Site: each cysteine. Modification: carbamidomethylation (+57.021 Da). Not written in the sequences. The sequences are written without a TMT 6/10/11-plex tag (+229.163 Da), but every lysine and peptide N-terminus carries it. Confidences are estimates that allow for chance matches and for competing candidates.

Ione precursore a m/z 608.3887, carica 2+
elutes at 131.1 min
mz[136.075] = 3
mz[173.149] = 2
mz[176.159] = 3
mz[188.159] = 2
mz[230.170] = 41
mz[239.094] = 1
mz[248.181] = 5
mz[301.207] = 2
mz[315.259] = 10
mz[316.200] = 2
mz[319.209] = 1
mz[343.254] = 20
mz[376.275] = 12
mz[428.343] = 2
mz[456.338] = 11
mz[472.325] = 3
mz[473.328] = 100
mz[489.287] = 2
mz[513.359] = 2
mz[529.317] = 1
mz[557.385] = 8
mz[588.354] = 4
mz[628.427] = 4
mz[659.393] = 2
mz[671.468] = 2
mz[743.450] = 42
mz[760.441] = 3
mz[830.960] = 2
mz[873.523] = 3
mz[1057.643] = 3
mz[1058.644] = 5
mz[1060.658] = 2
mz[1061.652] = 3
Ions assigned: 230.170 = intact tag, 315.259 = a1, 343.254 = b1, 376.275 = y1, 428.343 = a2, 456.338 = b2, 473.328 = y2, 557.385 = b3, 588.354 = y3, 628.427 = b4, 659.393 = y4, 743.450 = b5, 760.441 = y5, 873.523 = y6
Candidate: LLTADPK
Confidence: 0.50
Competing matches: IITADPK - 0.50
The I/L forms fit the peaks equally well.
Measured neutral mass: 1214.763 Da

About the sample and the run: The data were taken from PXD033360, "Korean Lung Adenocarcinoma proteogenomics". Sample species: Homo sapiens. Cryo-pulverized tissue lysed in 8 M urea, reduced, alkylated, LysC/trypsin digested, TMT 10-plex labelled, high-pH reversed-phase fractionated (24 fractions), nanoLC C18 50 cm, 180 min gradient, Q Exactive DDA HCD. Sample conditions: material: lung tissue; clinical group: never-smoker lung adenocarcinoma without EGFR or ALK alteration; extract: tryptic peptides, high-pH reversed-phase fraction, global proteome; fraction: 15. The digesting enzyme was trypsin. Mass spectrometer: Q Exactive. Fragmentation method: HCD.